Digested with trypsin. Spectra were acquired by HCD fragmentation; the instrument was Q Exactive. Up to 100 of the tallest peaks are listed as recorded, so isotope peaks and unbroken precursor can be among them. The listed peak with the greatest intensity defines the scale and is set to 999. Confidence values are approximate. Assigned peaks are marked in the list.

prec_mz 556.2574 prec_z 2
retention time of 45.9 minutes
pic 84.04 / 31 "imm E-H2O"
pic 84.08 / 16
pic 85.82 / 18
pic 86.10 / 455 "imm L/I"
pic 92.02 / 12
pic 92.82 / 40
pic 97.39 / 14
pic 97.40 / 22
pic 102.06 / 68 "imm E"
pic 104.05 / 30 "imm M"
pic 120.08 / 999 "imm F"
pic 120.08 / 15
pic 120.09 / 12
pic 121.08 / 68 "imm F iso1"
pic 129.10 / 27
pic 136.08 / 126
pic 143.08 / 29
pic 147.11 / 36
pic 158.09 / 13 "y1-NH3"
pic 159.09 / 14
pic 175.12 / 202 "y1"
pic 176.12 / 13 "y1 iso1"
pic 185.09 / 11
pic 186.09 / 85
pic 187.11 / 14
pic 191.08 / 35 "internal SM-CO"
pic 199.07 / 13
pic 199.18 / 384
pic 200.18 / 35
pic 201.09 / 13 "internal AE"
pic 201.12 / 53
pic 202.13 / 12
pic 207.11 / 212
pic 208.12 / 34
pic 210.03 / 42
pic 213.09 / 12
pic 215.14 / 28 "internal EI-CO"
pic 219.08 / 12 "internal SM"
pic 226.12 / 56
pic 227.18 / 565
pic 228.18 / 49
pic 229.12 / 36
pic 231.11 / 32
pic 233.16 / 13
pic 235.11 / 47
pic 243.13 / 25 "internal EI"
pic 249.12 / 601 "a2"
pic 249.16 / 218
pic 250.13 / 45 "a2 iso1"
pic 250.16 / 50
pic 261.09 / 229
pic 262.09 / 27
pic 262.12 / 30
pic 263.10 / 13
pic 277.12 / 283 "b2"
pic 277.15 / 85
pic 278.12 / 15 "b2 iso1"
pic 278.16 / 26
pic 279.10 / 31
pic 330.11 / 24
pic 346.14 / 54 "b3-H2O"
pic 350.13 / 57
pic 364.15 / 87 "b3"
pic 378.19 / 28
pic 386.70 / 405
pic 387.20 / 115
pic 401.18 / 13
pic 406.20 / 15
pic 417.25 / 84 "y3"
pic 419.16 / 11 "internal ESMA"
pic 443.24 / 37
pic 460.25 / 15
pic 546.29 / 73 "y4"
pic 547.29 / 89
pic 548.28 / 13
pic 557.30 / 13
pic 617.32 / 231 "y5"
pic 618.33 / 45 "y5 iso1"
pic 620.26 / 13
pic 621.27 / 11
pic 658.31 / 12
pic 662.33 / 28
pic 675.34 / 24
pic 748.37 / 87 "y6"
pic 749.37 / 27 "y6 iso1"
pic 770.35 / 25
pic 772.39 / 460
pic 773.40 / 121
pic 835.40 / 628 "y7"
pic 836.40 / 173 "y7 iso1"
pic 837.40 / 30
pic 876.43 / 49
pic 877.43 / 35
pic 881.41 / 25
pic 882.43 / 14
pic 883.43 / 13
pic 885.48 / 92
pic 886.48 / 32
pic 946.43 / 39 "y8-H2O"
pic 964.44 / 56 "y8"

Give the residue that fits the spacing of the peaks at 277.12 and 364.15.
A difference of 87.03 is observed; it matches serine (S), residue mass 87.03.

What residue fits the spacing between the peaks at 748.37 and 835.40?
Peak-to-peak difference 87.03; matches serine (S), residue mass 87.03.

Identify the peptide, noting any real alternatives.
FESMAEIER (prob. 99%)

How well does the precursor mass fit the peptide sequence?
Calc. m/z 556.2581, error -1.2 ppm.

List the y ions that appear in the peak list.
y1, y3, y4, y5, y6, y7 and y8.

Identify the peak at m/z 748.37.
The peak at m/z 748.37 is assigned to y6, which represents the last 6 residues (MAEIER), charge 1+.

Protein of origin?
Uncharacterized protein (PLOB_00009126, A0ABN8QUL3), residues 486 to 494 (not unique: other genes encoding it, 1).